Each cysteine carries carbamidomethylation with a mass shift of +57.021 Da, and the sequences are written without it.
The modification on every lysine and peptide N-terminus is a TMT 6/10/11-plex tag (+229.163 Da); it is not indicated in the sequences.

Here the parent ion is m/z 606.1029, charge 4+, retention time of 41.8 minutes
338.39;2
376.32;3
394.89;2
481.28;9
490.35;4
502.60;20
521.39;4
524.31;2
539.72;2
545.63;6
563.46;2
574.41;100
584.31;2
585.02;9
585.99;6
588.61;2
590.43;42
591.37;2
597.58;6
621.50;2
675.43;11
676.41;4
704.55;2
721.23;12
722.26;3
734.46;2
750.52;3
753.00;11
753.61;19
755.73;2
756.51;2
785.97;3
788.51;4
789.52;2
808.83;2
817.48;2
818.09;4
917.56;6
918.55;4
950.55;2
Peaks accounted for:
704.55  y8²⁺
753.00  y9²⁺
502.60  y9³⁺
521.39  b3
675.43  b5
788.51  b6
917.56  b7
590.43  a4
676.41  b5+i
789.52  b6+i
918.55  b7+i
Peptide: AYGPGIEPTGNM[+15.9949]VKKR (90%)
Modifications: oxidation on M12
Chemical formula: C99[13C]12H184N25[15N]3O29S
Calculated mass: 2420.3818 Da
Matched intensity: 34%
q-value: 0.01
Measured neutral mass: 2420.382 Da
Residues the ladder does not order: A1-G3, P4-G5, T9-R16

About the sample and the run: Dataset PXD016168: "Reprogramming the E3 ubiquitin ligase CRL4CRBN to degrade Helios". Sample from Homo sapiens. Experimental condition: run type: fraction series; strain: Jurkat; material: cells; health: T-cell acute lymphoblastic leukemia cell line; time: 4 hours; tmt channels: vehicle (DMSO) x3, ALV1 1 µM, ALV2 1 µM; fraction: 17. For digestion, trypsin was used. Instrument and fragmentation method: Orbitrap Fusion Lumos, CID. Expect fragment mass errors of up to 0.5 m/z.